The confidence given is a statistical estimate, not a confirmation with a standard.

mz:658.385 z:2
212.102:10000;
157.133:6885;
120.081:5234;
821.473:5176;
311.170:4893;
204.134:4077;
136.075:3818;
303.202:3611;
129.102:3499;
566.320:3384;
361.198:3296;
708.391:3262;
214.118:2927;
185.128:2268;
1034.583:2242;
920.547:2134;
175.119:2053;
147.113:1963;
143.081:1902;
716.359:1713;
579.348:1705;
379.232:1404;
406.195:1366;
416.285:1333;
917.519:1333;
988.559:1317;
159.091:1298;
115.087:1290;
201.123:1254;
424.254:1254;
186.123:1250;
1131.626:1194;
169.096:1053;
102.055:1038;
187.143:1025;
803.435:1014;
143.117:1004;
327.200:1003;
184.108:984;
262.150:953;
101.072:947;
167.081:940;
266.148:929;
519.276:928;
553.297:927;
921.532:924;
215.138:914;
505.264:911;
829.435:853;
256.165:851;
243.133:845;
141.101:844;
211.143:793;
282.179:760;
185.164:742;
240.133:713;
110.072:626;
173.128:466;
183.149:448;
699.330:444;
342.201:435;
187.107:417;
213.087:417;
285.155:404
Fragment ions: y1 +K 147.11 | y2 +G 204.13 | y3 +V 303.20 | y4 +I 416.29 | y5 +Y 579.35 | y6 +E 708.39 | y7 +L 821.47 | y8 +V 920.55 | y9 +N 1034.58 | y10 +P 1131.63 | y10^2 566.32 | b2 +AL 185.13 | b3 +P 282.18 | y1-H2O 129.10 | y2-H2O 186.12 | y2-NH3 187.11 | a2 157.13 | int PNV 311.17 | int NVL 327.20 | int VLE 342.20 | int LEY 406.20 | int LPNV 424.25 | int VLEY 505.26 | int LEYI 519.28 | int PNVLE 553.30 | int PNVLEY 716.36 | imm. E 102.06 | imm. Y 136.08
Ranking:
  ALPNVLEYIVGK (very strong, 99%)
PTMs: none | Share of listed intensity explained: 55% | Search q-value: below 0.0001 | Protein match: Nucleoside phosphorylase domain-containing protein (PTTT1_LOCUS14520, A0A8J9X545) | Taxon: Phaeodactylum tricornutum | Residues the ladder does not order: A1-L2

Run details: Species sampled: Phaeodactylum tricornutum. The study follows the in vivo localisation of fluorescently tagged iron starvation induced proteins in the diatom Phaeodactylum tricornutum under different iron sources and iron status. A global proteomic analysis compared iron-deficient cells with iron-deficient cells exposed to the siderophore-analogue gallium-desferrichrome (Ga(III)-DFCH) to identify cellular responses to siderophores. Conditions of this sample: material: cells. Protein cleavage by trypsin. Instrument of acquisition: Q Exactive Plus.